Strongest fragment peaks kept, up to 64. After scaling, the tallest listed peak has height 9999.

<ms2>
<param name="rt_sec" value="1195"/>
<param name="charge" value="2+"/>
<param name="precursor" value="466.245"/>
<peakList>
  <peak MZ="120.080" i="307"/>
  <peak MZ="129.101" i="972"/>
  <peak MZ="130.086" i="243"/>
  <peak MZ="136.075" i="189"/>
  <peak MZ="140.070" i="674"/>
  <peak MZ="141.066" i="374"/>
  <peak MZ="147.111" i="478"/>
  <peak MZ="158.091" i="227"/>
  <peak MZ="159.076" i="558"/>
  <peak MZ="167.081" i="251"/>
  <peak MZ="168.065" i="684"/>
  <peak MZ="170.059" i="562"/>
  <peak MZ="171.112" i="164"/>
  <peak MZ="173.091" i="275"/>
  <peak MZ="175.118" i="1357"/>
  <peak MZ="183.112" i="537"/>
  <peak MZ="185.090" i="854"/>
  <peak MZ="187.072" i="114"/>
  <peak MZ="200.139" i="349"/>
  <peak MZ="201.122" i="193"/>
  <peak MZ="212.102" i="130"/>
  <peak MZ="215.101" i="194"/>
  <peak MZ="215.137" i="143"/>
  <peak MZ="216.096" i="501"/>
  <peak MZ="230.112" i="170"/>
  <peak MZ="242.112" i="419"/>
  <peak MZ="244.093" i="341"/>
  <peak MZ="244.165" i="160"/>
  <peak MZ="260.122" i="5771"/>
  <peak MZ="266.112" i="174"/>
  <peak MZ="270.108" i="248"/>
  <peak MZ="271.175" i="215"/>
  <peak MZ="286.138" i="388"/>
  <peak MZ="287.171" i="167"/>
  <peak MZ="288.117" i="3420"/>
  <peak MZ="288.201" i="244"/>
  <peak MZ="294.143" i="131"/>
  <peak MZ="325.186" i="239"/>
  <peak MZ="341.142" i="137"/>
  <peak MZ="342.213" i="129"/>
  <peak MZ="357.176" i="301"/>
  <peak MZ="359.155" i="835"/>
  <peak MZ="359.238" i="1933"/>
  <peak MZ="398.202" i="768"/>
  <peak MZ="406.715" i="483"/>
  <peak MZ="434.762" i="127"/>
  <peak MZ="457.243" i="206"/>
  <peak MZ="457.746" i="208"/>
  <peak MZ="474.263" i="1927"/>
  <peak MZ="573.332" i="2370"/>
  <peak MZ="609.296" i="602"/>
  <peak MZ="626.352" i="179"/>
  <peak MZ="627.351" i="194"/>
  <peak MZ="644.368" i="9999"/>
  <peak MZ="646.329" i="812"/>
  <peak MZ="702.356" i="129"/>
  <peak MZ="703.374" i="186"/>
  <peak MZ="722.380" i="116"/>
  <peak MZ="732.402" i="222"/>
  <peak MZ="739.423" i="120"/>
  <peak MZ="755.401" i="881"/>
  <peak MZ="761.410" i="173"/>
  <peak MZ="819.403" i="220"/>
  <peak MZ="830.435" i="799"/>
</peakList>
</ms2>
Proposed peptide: [+57.0215]-TEAVDALR
Confidence: 45%
Not ruled out: TE[+57.0215]AVDALR (prob. 40%)
These differ only in where the modification sits.
Precursor neutral mass: 930.475 Da
Ions assigned for the first candidate:
* 175.118 = y1
* 288.201 = y2
* 359.238 = y3
* 474.263 = y4
* 573.332 = y5
* 287.171 = y5^2
* 644.368 = y6
* 159.076 = b1
* 288.117 = b2
* 359.155 = b3
* 158.091 = y1-17
* 271.175 = y2-17
* 342.213 = y3-17
* 626.352 = y6-18
* 755.401 = y7-18
* 270.108 = b2-18
* 341.142 = b3-18
* 260.122 = a2
* 171.112 = internal AV
* 187.072 = internal DA
* 215.101 = internal VD
* 286.138 = internal AVD
* 357.176 = internal AVDA

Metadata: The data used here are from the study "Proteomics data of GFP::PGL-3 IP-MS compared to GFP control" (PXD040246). The sample was prepared from Caenorhabditis elegans. Experimental condition: material: embryos; treatment: heat stress (26 °C); extract: GFP-Trap immunoprecipitation. Cleavage enzyme: trypsin. Measured on Orbitrap Exploris 480 (HCD).